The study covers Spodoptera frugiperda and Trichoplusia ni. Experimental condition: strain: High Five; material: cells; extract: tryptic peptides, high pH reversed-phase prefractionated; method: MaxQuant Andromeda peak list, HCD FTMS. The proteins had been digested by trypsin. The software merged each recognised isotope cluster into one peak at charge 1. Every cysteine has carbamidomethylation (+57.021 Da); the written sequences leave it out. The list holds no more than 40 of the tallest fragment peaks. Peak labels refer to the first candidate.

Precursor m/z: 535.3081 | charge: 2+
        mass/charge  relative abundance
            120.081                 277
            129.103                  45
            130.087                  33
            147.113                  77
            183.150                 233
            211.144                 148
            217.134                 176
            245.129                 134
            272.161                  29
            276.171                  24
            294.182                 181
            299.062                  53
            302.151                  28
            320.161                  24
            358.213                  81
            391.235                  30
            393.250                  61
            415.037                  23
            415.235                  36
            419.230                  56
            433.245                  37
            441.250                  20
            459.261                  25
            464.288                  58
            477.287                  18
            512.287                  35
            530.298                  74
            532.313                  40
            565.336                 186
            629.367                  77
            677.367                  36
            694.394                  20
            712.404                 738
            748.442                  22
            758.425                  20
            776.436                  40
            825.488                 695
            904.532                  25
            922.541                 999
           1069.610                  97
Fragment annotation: 120.081 Imm-F, 129.103 y1-H2O+, 130.087 y1-NH3+, 147.113 y1+, 183.150 int. PL-CO, 211.144 int. PL, 217.134 a2+, 245.129 b2+, 272.161 int. TAV, 276.171 y2-H2O+, 294.182 y2+, 302.151 int. FTA-H2O, 320.161 int. FTA, 358.213 b3+, 393.250 y3+, 419.230 int. FTAV, 433.245 int. LFTA, 459.261 int. PLFT, 464.288 y4+, 530.298 int. PLFTA, 565.336 y5+, 629.367 int. PLFTAV, 677.367 b6+, 694.394 y6-H2O+, 712.404 y6+, 748.442 a7+, 758.425 b7-H2O+, 776.436 b7+, 825.488 y7+, 904.532 y8-H2O+, 922.541 y8+, 1069.610 precursor+
Interpretation: FPLFTAVFK (99%)
Mods: none
Error: +0.8 ppm
Explained intensity: 95%
Bond coverage: 8 of 8
Neutral mass: 1068.602 Da
Order taken from the database: none